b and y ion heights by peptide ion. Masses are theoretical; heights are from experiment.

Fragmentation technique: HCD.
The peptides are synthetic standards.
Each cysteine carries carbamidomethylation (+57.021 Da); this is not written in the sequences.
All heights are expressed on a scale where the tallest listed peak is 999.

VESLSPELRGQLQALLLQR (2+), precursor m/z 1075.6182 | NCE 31
175.12	466	y1
229.12	115	b2
316.15	122	b3
416.26	65	y3
529.35	88	y4
704.94	773	y12^2
713.47	87	y6
811.45	97	b15^2
817.99	228	y14^2
861.50	96	y15^2
867.99	85	b16^2
961.56	999	y17^2
1011.55	145	b9
1068.57	106	b10
1139.69	239	y10
1309.71	93	b12
1734.97	67	b16
1976.12	114	b18

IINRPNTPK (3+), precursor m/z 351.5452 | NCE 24
147.11	16	y1
227.18	43	b2
244.17	155	y2
249.16	3	b4^2
278.66	4	y5^2
345.21	11	y3
356.71	13	y6^2
413.73	903	y7^2
453.76	5	b8^2
459.26	3	y4
470.27	999	y8^2
556.31	49	y5
708.42	2	b6
712.41	7	y6
826.45	11	y7

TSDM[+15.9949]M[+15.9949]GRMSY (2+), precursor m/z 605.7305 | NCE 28
182.08	699	y1
189.09	565	b2
269.11	747	y2
304.11	288	b3
400.15	185	y3
406.16	200	b7^2
451.15	156	b4
454.18	351	y7^2
471.68	224	b8^2
511.69	693	y8^2
515.19	560	b9^2
555.21	587	y9^2
556.25	163	y4
598.18	85	b5
613.28	965	y5
760.31	774	y6
811.31	287	b7
907.35	577	y7
942.35	389	b8
1022.37	999	y8
1029.38	222	b9
1109.41	259	y9

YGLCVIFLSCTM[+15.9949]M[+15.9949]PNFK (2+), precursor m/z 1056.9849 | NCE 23
147.11	44	y1
494.21	99	b4
505.28	519	y4
593.28	414	b5
652.31	93	y5
706.36	564	b6
799.35	67	y6
853.43	432	b7
890.40	238	y14^2
900.40	193	y7
966.51	638	b8
1053.54	159	b9
1060.43	383	y8
1147.46	999	y9
1260.54	412	y10
1407.61	534	y11
1520.69	316	y12
1608.69	183	b13

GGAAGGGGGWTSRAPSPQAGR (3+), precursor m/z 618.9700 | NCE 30
115.05	8	b2
175.12	6	y1
186.09	173	b3
257.12	62	b4
264.65	7	y5^2
314.15	26	b5
356.69	6	y7^2
371.17	11	b6
428.19	4	b7
470.26	7	y9^2
485.21	5	b8
513.78	30	y10^2
528.29	13	y5
564.30	55	y11^2
615.32	6	y6
657.34	31	y12^2
685.85	52	y13^2
712.37	37	y7
714.36	83	y14^2
742.87	168	y15^2
771.38	320	y16^2
783.41	13	y8
799.89	999	y17^2
835.41	201	y18^2
870.93	13	y19^2

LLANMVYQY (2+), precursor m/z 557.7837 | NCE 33
182.08	999	y1
227.18	137	b2
310.14	71	y2
412.26	111	b4
543.30	114	b5
642.36	143	b6

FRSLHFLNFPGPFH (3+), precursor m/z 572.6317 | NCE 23
156.08	286	y1
229.11	3	y4^2
277.64	115	y5^2
303.15	16	y2
304.18	8	b2
321.18	273	b5^2
351.17	37	y6^2
391.21	5	b3
394.71	524	b6^2
400.20	62	y3
408.20	4	y7^2
451.26	376	b7^2
457.22	80	y4
464.74	6	y8^2
504.29	34	b4
508.28	716	b8^2
538.27	42	y9^2
554.27	999	y5
581.81	759	b9^2
606.80	18	y10^2
630.34	32	b10^2
641.35	285	b5
658.85	108	b11^2
701.34	140	y6
706.86	7	y12^2
707.37	33	b12^2
780.91	174	b13^2
788.42	69	b6
815.38	266	y7
901.50	26	b7
928.47	106	y8
1015.55	39	b8
1075.54	35	y9
1162.62	57	b9
1316.69	6	b11

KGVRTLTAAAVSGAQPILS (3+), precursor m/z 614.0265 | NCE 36
106.05	404	y1
186.12	39	b2
219.13	548	y2
429.27	285	y4
449.78	173	b9^2
485.30	697	b10^2
534.83	569	b11^2
578.35	293	b12^2
606.86	631	b13^2
628.37	173	y6
642.38	560	b14^2
706.40	999	b15^2
754.93	89	b16^2
811.47	60	b17^2
856.49	147	y18^2
871.49	229	y9
898.55	86	b9
969.58	143	b10
1068.65	153	b11
1283.74	94	b14

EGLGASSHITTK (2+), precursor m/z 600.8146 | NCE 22
147.11	165	y1
187.07	377	b2
248.16	228	y2
300.16	309	b3
349.21	515	y3
357.18	132	b4
387.21	29	y7^2
422.73	67	y8^2
428.21	233	b5
451.24	668	y9^2
462.29	169	y4
507.78	781	y10^2
515.25	62	b6
536.29	585	y11^2
599.35	187	y5
602.28	39	b7
686.38	325	y6
739.34	82	b8
773.42	910	y7
844.45	323	y8
852.42	245	b9
901.47	999	y9
953.47	107	b10
1054.52	86	b11

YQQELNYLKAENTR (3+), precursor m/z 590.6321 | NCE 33
175.12	121	y1
276.17	47	y2
292.13	601	b2
295.65	4	y5^2
359.70	151	y6^2
390.21	184	y3
416.24	68	y7^2
420.19	65	b3
497.77	172	y8^2
519.25	283	y4
549.23	31	b4
554.79	287	y9^2
590.29	999	y5
611.33	376	y10^2
662.31	15	b5
675.85	377	y11^2
718.38	752	y6
739.88	532	y12^2
776.36	21	b6
803.91	59	y13^2
831.47	372	y7
939.42	9	b7
994.53	183	y8
1108.57	181	y9
1221.66	94	y10
1350.70	21	y11

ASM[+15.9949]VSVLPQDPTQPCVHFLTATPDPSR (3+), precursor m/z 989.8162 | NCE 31
175.12	94	y1
306.11	254	b3
359.20	999	y3
405.18	149	b4
492.21	122	b5
571.28	174	y5
591.28	87	b6
672.33	87	y6
704.36	89	b7
743.37	70	y7
799.39	143	y14^2
844.42	112	y8
957.50	90	y9
962.47	300	y17^2
1019.99	43	y18^2
1084.02	25	y19^2
1104.57	87	y10
1132.54	364	y20^2
1189.08	95	y21^2
1241.63	127	y11
1242.60	88	b12
1340.70	26	y12
1500.73	25	y13
1597.78	243	y14
1923.94	20	y17

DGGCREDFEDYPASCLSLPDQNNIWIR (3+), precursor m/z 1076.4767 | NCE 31
175.12	86	y1
288.20	66	y2
351.21	14	y5^2
474.28	170	y3
533.70	13	b9^2
546.21	7	b5
578.30	199	y9^2
587.37	30	y4
591.21	47	b10^2
634.84	38	y10^2
672.74	35	b11^2
675.25	32	b6
701.41	38	y5
721.27	20	b12^2
756.79	47	b13^2
790.28	67	b7
800.30	22	b14^2
815.45	52	y6
937.35	48	b8
942.48	20	y16^2
943.51	162	y7
980.38	12	b17^2
1058.54	64	y8
1066.39	86	b9
1155.59	999	y9
1181.42	260	b10
1268.67	89	y10
1344.48	339	b11
1355.71	153	y11
1468.79	34	y12
1512.57	30	b13
1599.60	17	b14
1628.82	7	y13